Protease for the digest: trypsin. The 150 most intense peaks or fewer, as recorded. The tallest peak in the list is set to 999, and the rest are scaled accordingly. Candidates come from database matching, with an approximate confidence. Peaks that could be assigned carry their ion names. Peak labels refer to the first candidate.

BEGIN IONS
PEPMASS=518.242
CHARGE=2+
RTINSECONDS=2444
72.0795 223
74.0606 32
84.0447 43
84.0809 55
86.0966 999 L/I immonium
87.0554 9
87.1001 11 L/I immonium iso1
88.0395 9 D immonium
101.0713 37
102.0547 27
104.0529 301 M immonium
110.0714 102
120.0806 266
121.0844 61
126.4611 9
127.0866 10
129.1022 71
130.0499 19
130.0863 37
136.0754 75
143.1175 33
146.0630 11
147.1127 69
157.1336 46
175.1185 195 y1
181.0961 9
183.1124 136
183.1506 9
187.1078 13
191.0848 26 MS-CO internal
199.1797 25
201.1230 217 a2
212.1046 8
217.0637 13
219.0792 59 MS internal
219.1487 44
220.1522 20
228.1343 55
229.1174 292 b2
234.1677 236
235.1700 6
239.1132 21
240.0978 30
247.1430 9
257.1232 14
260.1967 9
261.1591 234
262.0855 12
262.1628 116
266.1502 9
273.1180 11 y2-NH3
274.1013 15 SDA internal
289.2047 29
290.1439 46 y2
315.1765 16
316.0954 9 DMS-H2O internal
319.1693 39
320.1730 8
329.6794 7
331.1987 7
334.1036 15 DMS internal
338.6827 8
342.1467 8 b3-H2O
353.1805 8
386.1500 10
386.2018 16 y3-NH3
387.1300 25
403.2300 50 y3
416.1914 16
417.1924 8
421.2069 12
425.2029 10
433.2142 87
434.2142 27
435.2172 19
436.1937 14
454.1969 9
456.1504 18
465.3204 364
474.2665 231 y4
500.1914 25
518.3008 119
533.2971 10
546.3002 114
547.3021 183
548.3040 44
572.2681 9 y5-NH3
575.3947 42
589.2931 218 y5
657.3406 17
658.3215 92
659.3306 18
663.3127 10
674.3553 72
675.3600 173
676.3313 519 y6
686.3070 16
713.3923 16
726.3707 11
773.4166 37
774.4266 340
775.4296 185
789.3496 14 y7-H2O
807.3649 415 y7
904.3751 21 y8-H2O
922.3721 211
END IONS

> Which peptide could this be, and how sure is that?
LDMSDALDR
Est. probability: 99%

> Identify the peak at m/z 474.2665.
That peak, m/z 474.2665, is y4: the last 4 residues (ALDR), charge 1+.

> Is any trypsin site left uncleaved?
No missed cleavages.

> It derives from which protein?
Uncharacterized protein (SMACR_01967, A0A8S8ZPQ4), residues 141 to 149.

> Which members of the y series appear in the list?
y1, y2, y3, y4, y5, y6 and y7.